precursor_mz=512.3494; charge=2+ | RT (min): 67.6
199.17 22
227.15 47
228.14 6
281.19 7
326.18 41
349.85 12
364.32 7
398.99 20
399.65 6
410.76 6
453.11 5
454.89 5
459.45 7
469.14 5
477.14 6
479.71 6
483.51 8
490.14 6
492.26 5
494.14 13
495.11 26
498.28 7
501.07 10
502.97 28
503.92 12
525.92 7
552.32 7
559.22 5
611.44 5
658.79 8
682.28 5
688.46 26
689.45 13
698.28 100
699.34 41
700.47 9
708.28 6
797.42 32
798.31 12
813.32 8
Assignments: {"698.28": "y6", "227.15": "b2", "699.34": "y6 iso1", "326.18": "b3", "797.42": "y7", "199.17": "a2", "798.31": "y7 iso1", "349.85": "y6^2"}
Peptide: LIVPILLSR
Est. probability: 0.75
Close rivals: n/a
Neutral mass: 1022.684 Da

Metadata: Protein digestion was performed with trypsin. Fragmented by CID. Fragment tolerance: 0.5 m/z.